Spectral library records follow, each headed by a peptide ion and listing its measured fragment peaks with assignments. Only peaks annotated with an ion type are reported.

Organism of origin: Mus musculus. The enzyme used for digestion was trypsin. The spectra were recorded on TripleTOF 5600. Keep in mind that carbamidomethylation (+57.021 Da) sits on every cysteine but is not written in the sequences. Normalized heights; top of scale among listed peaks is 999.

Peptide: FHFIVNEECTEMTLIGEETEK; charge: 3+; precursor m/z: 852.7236
285.135 | 158 [b2] / 360.140 | 52 [int(EET)] / 377.205 | 112 [y3] / 432.206 | 262 [b3] / 472.206 | 79 [int(VNEE)] / 506.255 | 99 [y4] / 545.287 | 180 [b4] / 635.276 | 142 [y5] / 644.357 | 144 [b5] / 692.308 | 999 [y6] /
758.407 | 131 [b6] / 787.393 | 95 [y7-H2O] / 805.392 | 783 [y7] / 810.841 | 79 [b13-H2O^2] / 867.391 | 179 [b14-H2O^2] / 867.875 | 88 [b14-NH3^2] / 876.392 | 215 [b14^2] / 887.454 | 128 [b7] / 918.479 | 351 [y8] / 1016.483 | 163 [b8] /
1019.514 | 431 [y9] / 1150.570 | 111 [y10] / 1279.618 | 119 [y11] / 1406.607 | 79 [b11] / 1537.658 | 133 [b12] / 1864.851 | 562 [b15]
ID confidence: secure, 99%

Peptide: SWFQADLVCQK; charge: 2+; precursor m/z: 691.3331
120.083 | 244 [imm F] / 159.095 | 109 [imm W] / 246.125 | 682 [a2] / 258.144 | 115 [y2-NH3] / 274.120 | 999 [b2] / 275.178 | 132 [y2] / 403.176 | 80 [b3-H2O] / 418.187 | 162 [y3-NH3] / 421.188 | 242 [b3] / 435.201 | 892 [y3] /
462.204 | 91 [int(FQAD)] / 534.274 | 287 [y4] / 549.255 | 163 [b4] / 592.288 | 74 [a5] / 620.290 | 162 [b5] / 647.362 | 287 [y5] / 735.315 | 80 [b6] / 762.387 | 511 [y6] / 833.427 | 800 [y7] / 848.401 | 159 [b7] /
929.453 | 80 [b8-H2O] / 944.467 | 126 [y8-NH3] / 947.456 | 240 [b8] / 961.471 | 557 [y8] / 1108.545 | 304 [y9]
ID confidence: secure, 99%